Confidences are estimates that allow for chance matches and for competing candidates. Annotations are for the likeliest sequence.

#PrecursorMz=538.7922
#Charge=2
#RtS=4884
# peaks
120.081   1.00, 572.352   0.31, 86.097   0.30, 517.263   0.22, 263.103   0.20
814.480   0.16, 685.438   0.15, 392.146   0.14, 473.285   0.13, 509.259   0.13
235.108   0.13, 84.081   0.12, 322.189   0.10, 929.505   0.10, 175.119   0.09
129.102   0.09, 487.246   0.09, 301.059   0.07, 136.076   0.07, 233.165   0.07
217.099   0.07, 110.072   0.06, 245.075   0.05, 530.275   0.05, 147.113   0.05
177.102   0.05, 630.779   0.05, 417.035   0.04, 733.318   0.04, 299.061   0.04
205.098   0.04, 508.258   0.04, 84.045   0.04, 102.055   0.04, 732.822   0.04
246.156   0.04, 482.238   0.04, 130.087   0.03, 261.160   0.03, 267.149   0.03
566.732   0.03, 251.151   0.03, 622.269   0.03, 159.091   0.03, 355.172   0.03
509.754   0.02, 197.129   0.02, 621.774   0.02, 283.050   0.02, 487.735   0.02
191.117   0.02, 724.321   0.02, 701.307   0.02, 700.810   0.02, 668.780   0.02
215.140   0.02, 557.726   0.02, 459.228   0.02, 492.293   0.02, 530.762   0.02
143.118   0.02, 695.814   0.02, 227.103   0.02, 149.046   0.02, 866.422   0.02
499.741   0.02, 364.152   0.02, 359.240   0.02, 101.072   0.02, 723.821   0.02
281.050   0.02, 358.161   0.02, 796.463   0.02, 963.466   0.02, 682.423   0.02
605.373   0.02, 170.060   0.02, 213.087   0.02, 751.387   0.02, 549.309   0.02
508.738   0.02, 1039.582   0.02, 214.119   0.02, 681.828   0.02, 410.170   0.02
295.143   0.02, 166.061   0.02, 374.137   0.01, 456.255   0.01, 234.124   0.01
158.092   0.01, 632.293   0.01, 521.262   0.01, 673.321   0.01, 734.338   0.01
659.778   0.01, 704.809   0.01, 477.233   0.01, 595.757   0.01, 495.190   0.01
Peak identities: 175.119 [y1 +R], 572.352 [y4 +QRL], 685.438 [y5 +L], 814.480 [y6 +E], 929.505 [y7 +D], 263.103 [b2 +FD], 392.146 [b3 +E], 158.092 [y1-NH3], 796.463 [y6-H2O], 456.255 [y7-H2O^2], 374.137 [b3-H2O], 235.108 [a2], 364.152 [a3], 530.275 [precursor-NH3^2], 245.075 [internal DE], 86.097 [L/I immonium], 120.081 [F immonium]
First choice: FDELQRLR [90%]
Modified residues: none | Calculated mass: 1075.5774 Da | Error: -7.0 ppm | Intensity explained: 49% | Backbone bonds with an ion: 5 of 7 | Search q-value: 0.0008

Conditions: organism=Homo sapiens. Recorded for this sample: material: cells; extract: anti-Flag immunoprecipitation. The peptides come from proteins digested with trypsin. Fragment spectra were generated by HCD and measured on Q Exactive HF.